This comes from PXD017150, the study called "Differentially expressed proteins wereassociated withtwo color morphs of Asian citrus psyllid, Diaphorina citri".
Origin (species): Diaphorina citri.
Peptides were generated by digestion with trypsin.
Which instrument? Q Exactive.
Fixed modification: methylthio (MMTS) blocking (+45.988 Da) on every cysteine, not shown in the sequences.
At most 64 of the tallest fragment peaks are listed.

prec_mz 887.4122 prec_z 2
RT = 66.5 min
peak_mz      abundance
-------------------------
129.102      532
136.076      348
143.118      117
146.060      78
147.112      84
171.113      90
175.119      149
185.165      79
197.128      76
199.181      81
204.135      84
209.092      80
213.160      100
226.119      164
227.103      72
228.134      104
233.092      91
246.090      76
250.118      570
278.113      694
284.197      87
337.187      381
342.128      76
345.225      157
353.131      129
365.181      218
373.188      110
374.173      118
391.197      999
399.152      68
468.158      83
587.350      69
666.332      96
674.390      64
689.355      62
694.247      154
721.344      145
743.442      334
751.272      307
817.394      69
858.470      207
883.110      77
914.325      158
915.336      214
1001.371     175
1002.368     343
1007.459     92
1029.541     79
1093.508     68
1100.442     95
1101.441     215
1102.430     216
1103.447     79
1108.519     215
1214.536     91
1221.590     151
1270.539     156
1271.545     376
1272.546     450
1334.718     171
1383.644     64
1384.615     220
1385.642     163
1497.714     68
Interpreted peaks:
  147.11 y1 +K
  204.14 y2 +G
  353.13 y3 +C
  468.16 y4 +D
  694.25 y6 +PE
  751.27 y7 +G
  914.33 y8 +Y
  1001.37 y9 +S
  1100.44 y10 +V
  1270.54 y12 +GL
  1383.64 y13 +I
  278.11 b2 +NY
  391.20 b3 +L
  674.39 b6 +IGL
  129.10 y1-H2O
  373.19 b3-H2O
  374.17 b3-NH3
  250.12 a2
  284.20 LIG internal
  342.13 PED internal
  399.15 GPED internal
  136.08 imm(Y)
Likeliest peptide: NYLIGLVSYGPEDCGK
Probability: 0.99
Molecular formula: C78H120N18O25S2; Monoisotopic mass: 1772.8113 Da; Error: -0.8 ppm; Bonds covered: 12 of 15; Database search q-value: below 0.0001; Neutral mass: 1772.810 Da